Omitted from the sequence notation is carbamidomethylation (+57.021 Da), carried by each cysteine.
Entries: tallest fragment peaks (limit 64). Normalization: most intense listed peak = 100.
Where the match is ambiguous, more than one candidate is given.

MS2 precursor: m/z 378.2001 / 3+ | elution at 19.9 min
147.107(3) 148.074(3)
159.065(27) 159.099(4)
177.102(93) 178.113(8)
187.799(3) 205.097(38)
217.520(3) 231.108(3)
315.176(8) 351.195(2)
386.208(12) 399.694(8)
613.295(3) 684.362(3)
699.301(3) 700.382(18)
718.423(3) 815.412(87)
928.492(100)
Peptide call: GFIDASRPGGR, 0.99
Mods: none
Calculated monoisotopic mass: 1131.5785 Da
Precursor error: -0.0 ppm
Cleavages seen: 5 of 10
Order taken from the database: G1-F2, S6-R7, P8-R11
Marked peaks:
mz,ion
928.49,y9
177.10,a2
815.41,y8
205.10,b2
700.38,y7
386.21,y4
315.18,y6++
399.69,y8-NH3++

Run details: Origin (species): Cicer arietinum. Protein cleavage by trypsin. Tandem mass spectra were obtained on TripleTOF 6600.